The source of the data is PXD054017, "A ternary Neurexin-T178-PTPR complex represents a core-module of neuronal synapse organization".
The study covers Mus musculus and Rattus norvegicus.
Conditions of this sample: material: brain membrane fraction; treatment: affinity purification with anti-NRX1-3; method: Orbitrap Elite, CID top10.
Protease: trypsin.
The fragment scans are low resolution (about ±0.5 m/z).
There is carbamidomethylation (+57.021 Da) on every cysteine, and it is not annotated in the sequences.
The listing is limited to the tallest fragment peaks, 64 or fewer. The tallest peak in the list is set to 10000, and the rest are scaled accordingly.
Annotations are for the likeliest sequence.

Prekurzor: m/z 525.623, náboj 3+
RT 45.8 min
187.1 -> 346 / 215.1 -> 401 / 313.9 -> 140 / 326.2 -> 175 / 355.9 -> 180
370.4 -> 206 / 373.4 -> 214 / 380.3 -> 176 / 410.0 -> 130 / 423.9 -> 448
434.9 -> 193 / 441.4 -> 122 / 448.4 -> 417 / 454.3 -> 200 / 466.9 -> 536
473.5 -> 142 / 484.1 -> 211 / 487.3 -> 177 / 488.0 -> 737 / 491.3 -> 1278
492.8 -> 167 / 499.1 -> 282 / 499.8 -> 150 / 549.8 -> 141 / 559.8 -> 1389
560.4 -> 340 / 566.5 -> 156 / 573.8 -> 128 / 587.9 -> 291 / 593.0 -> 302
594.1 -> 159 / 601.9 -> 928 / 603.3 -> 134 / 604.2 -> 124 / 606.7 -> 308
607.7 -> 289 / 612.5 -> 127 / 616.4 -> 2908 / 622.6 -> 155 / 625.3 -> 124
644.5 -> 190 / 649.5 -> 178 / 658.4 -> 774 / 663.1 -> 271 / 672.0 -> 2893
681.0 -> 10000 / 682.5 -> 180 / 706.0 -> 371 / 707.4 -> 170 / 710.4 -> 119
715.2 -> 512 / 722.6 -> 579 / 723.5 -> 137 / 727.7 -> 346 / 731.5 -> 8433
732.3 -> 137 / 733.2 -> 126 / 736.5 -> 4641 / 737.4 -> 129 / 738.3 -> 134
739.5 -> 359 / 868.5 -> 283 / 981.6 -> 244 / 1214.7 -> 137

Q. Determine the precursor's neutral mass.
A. The value is 1573.847 Da, the product of (m/z − 1.00728) and 3.

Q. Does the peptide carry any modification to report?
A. The answer is no.

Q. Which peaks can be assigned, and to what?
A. 739.5 (y6) | 370.4 (y6^2) | 868.5 (y7) | 981.6 (y8) | 491.3 (y8^2) | 559.8 (y9^2) | 616.4 (y10^2) | 681.0 (y11^2) | 731.5 (y12^2) | 215.1 (b2) | 601.9 (b10^2) | 658.4 (b11^2) | 672.0 (y11-H2O^2)

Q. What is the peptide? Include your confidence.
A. LTELHLEHNDLIK
Assignment confidence: secure, 99%

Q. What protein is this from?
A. Leucine-rich repeat transmembrane neuronal protein 1 (Lrrtm1, Q8K377, Mus musculus), residues 211 to 223; it is shared, with other genes numbering 1.

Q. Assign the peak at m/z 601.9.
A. For m/z 601.9, the assignment is b10^2: the first 10 residues (LTELHLEHND), charge 2+.

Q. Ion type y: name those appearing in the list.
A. y6, y7, y8, y9, y10, y11 and y12.